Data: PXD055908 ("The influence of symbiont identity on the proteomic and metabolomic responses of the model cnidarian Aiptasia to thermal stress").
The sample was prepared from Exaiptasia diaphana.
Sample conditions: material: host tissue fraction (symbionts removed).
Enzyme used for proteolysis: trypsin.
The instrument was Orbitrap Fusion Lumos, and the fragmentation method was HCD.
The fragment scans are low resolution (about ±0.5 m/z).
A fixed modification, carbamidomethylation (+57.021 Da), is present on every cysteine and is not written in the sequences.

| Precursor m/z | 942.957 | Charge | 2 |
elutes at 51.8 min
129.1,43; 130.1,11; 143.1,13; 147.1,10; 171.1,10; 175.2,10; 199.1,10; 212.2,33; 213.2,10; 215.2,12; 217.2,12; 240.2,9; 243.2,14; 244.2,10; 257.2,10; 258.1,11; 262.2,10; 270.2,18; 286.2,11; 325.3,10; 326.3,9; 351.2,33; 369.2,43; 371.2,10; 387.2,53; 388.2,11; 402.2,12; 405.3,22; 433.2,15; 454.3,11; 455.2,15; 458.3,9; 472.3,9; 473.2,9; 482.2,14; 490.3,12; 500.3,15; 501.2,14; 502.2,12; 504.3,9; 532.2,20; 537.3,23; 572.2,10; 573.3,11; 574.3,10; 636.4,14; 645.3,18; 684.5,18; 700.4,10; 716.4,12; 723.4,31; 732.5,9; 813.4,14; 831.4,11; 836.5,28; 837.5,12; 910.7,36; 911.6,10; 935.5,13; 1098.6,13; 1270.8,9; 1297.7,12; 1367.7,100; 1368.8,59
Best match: ESSTIPGDYVLSVSESSK
Est. probability: 99%
Modified residues: none | Molecular formula: C80H129N19O33 | Explained intensity: 48% | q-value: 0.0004 | Organism: Exaiptasia diaphana | Measured neutral mass: 1883.899 Da | Order not fixed by the main ion series: E1-S2, S3-T4, G7-D8, S14-S17
Interpreted peaks:
* 147.1 = y1
* 537.3 = y5
* 636.4 = y6
* 723.4 = y7
* 836.5 = y8
* 935.5 = y9
* 1098.6 = y10
* 1270.8 = y12
* 1367.7 = y13
* 684.5 = y13++
* 217.2 = b2
* 405.3 = b4
* 129.1 = y1-H2O
* 433.2 = y4-NH3
* 199.1 = b2-H2O
* 286.2 = b3-H2O
* 387.2 = b4-H2O
* 500.3 = b5-H2O
* 490.3 = a5
* 388.2 = b4-H2O 13C
* 837.5 = y8 13C
* 1368.8 = y13 13C